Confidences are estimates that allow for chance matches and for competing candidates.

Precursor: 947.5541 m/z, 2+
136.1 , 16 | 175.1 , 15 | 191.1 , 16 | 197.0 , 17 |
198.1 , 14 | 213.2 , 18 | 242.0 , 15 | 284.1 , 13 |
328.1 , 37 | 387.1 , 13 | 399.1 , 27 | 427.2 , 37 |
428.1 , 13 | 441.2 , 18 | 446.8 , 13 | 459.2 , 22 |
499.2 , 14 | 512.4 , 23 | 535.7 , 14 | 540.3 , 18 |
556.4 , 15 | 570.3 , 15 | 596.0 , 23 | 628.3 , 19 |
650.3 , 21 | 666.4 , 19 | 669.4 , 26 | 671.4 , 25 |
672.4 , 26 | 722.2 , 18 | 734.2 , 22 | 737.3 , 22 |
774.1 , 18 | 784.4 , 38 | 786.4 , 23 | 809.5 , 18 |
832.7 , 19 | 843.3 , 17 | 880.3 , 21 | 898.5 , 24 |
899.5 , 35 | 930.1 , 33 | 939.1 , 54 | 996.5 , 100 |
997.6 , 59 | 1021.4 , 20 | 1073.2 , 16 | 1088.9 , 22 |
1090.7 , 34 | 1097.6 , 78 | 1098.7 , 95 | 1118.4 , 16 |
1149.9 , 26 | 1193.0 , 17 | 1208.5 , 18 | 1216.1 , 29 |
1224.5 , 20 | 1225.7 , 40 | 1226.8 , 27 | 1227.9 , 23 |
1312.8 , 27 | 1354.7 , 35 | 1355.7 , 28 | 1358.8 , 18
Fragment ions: 175.1 [y1] | 459.2 [y5] | 671.4 [y7] | 786.4 [y8] | 899.5 [y9] | 996.5 [y10] | 1097.6 [y11] | 1225.7 [y12] | 1354.7 [y13] | 784.4 [y15^2+] | 213.2 [b2] | 328.1 [b3] | 427.2 [b4] | 540.3 [b5] | 669.4 [b6] | 898.5 [b8] | 441.2 [y5-H2O] | 399.1 [a4] | 512.4 [a5] | 428.1 [b4 isotope] | 997.6 [y10 isotope] | 1226.8 [y12 isotope] | 1355.7 [y13 isotope]
Best candidate: LVDVLEKTPLDLVGGAVR [99%]
Modifications: none
Chemical formula: C85H148N22O26
Calculated mass: 1893.0935 Da
Error: +0.1 ppm
Intensity explained: 46%
Source protein: Beta-1,4 N-acetylgalactosaminyltransferase 1 (B4galnt1, Q09200)
Order not fixed by the main ion series: L1-V2, L12-V13, G14-V17

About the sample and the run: The biological source of the sample is Mus musculus. The sample: strain: C57BL/6; material: jejunum enterocytes. Protease used: trypsin. The spectra were recorded with HCD fragmentation. Fragment m/z values are accurate only to about 0.5.